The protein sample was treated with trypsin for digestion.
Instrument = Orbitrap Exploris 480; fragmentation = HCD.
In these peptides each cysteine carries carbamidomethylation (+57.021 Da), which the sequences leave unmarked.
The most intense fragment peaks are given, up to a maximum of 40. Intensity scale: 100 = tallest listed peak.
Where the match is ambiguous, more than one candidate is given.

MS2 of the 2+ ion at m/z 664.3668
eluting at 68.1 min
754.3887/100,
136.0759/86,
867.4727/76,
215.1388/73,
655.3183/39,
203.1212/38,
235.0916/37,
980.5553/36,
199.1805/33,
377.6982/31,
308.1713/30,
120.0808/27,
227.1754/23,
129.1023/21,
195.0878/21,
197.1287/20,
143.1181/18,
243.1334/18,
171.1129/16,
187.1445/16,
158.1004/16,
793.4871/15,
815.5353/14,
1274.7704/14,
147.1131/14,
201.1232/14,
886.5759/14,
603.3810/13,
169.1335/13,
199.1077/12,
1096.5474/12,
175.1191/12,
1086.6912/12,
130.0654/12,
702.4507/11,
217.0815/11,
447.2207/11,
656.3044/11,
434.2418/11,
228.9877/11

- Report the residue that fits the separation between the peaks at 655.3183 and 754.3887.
  With a residue mass of 99.0684, valine (V) matches the gap of 99.0704.

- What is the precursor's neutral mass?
  1326.719 Da, which is the difference m/z − 1.00728 multiplied by 2.

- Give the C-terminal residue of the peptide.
  D, aspartate.

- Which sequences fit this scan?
  HGIPSYVILLTD (99%)

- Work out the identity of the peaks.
  * 754.39 = b7
* 136.08 = imm. Y
* 867.47 = b8
* 215.14 = internal LT
* 655.32 = b6
* 235.09 = y2
* 980.56 = b9
* 199.18 = internal IL-CO
* 377.70 = b7^2
* 308.17 = b3
* 227.18 = internal IL
* 195.09 = b2
* 197.13 = internal LT-H2O
* 143.12 = internal GI-CO
* 171.11 = internal GI
* 187.14 = internal LT-CO
* 217.08 = y2-H2O
* 447.22 = internal PSYV
* 434.24 = b8^2